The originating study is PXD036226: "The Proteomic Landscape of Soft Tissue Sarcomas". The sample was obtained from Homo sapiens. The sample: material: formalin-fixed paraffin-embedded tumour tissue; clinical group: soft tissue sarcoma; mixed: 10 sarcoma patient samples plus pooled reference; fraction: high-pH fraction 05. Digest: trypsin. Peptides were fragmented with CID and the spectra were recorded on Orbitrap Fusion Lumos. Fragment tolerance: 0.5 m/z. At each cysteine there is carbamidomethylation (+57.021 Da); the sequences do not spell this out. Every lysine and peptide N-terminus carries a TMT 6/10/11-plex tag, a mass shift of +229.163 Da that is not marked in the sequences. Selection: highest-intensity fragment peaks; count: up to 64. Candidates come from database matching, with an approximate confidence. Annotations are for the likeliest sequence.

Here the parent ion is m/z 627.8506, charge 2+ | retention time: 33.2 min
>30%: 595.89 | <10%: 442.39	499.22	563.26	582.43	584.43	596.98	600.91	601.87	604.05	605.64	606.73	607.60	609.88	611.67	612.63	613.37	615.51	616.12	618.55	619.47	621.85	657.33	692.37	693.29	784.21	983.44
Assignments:
692.37 → y6
563.26 → b3 +M(ox)AD
693.29 → y6 M+1
Possible sequences:
  M(ox)ADLHAVPR 0.90
Elemental formula: C51[13C]4H92N15[15N]O15S; Calculated mass: 1253.6753 Da; Precursor error: +9.0 ppm; Order not shown by the fragments: M1-D3, L4-R9